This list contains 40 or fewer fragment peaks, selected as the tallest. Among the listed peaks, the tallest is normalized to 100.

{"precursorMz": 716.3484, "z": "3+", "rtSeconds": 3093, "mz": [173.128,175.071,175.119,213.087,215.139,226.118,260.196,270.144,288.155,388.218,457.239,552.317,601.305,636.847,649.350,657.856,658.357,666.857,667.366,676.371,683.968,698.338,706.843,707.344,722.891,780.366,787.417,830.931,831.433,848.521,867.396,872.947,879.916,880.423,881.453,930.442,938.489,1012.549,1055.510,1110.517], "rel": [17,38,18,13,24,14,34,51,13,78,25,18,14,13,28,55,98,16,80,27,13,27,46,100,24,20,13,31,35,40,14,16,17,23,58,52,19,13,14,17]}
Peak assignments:
y4	388.22
y7 +PKS(ph)	780.37
y8 +S	867.40
y10 +DK	1110.52
y16++	879.92
y17++ +T	930.44
b2 +SS	175.07
b3 +I	288.16
y5-H3PO4	457.24
y10-H3PO4	1012.55
y12-H3PO4++	636.85
y14-H3PO4++	722.89
y15-H3PO4++	787.42
y16-H3PO4++	830.93
y17-H3PO4++	881.45
b3-H2O	270.14
internal IT	215.14
y16-H3PO4++ 13C	831.43
y16++ 13C	880.42
Ranked matches:
- SSITSETAFIDKSPKS(ph)PGSK, probability 95%
Modified residues: phosphorylation on S16 | Formula: C89H148N23O36P | Monoisotopic mass: 2146.0195 Da | Precursor error: +1.8 ppm | Share of listed intensity explained: 44% | Bonds covered: 7 of 19 | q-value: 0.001 | Protein: Neurofilament protein (NF220, Q25388) | Neutral mass: 2146.023 Da | Stretches of unproven order: S5-I10, D11-K12, P14-S16, P17-K20

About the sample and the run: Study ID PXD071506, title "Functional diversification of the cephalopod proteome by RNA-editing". Species listed for the study: Homo sapiens and Doryteuthis pealeii. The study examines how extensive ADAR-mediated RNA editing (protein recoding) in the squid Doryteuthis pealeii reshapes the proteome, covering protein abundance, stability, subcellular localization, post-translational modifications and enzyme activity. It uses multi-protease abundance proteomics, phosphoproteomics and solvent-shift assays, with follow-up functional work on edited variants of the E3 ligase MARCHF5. Enzyme: trypsin. Instrument = Orbitrap Exploris 480; fragmentation = HCD.